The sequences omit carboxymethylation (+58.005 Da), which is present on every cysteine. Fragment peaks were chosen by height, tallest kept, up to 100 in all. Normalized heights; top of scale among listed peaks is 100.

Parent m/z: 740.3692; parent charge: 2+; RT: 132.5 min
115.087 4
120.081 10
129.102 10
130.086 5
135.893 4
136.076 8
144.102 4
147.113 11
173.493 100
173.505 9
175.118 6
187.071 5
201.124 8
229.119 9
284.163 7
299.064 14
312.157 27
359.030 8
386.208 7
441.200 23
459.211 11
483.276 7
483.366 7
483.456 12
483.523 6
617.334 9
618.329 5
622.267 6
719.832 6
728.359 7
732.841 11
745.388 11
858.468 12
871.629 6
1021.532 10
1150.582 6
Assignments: y1-H2O (129.10); y1-NH3 (130.09); immonium Y (136.08); y1 (147.11); a2 (201.12); b2 (229.12); b3-H2O (312.16); y3-H2O (386.21); b4-H2O (441.20); b4 (459.21); y5 (617.33); b5 (622.27); y6-NH3 (728.36); y6 (745.39); y7 (858.47); y8 (1021.53); y9 (1150.58)
Interpretation: (+27.99)-SLTEYLQNVEQK
Conf.: leaning
Other candidates: S(+27.99)LTEYLQNVEQK (doubtful)
Too few site-determining ions to place the modification firmly.
Protein match: Kinesin-1 heavy chain (KIF5B, P33176); Protein positions: 645-656; Organism: Homo sapiens

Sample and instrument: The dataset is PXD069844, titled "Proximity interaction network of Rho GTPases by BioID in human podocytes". Sample species: Homo sapiens. Experimental condition: material: immortalized podocytes, streptavidin pulldown; treatment: BioID bait Cdc42; genotype: wild type. The digestion used trypsin. Instrument of acquisition: Orbitrap Fusion.